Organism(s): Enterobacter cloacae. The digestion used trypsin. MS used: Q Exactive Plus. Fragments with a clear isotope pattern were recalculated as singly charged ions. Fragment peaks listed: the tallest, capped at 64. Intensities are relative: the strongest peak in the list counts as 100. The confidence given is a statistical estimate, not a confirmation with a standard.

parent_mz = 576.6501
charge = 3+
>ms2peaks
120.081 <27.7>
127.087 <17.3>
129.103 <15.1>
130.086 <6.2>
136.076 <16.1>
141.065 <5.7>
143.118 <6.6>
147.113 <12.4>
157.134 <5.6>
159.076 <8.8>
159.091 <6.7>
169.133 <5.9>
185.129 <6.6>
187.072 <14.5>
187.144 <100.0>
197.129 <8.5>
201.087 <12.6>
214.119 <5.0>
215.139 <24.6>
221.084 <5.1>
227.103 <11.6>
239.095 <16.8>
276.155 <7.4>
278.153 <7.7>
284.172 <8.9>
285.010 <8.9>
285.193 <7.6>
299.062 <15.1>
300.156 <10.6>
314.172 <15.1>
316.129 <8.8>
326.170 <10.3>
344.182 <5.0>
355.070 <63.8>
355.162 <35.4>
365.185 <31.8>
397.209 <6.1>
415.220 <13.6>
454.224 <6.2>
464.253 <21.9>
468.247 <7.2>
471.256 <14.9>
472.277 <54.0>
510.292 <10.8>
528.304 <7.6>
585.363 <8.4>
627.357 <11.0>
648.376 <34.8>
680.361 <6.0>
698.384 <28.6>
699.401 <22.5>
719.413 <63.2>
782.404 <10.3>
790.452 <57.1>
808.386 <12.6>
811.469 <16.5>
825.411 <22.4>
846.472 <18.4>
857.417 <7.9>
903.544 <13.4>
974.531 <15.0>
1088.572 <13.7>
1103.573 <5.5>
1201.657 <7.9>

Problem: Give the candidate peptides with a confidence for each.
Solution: GELK[Carbamyl]PEQLAAALVSMK
Match probability: 90%

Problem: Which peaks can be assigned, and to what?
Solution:
ion	m/z
y1	147.113
y2	278.153
y3	365.185
y4	464.253
y6	648.376
y7	719.413
y8	790.452
b2	187.072
b3	300.156
b4	471.256
b7	825.411
y1-H2O	129.103
y1-NH3	130.086
b7-NH3	808.386
a2	159.076
AAA internal	214.119
PEQ internal	355.162
PEQL internal	468.247

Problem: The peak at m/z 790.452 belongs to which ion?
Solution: The peak at m/z 790.452 is y8: the last 8 residues (AAALVSMK), charge 1+.

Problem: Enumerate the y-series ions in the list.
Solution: y1, y2, y3, y4, y6, y7 and y8.